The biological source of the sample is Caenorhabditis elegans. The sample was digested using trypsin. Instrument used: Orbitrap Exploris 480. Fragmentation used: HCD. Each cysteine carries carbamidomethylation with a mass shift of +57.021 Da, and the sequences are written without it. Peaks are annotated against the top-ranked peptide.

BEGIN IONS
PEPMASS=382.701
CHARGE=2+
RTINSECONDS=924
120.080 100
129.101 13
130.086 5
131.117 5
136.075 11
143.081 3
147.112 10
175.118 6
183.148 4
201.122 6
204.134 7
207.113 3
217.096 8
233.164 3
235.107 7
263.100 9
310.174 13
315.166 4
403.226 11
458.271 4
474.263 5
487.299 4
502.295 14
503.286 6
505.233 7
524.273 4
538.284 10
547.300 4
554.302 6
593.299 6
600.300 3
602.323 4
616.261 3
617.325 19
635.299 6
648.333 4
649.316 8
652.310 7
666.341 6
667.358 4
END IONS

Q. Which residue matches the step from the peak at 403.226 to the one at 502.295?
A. A gap of 99.069 fits valine (V), residue mass 99.068.

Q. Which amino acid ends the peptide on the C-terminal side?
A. Lysine, K.

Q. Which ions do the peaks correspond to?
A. y1 +K = 147.112, y2 +G = 204.134, y4 +AQ = 403.226, y5 +V = 502.295, y6 +D = 617.325, b2 +FD = 263.100, y1-H2O = 129.101, y1-NH3 = 130.086, y3-NH3 = 315.166, y6-NH3 = 600.300, a2 = 235.107, F immonium = 120.080

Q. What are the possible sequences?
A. FDVAQGK
Match confidence: 98%

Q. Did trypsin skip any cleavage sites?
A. None present.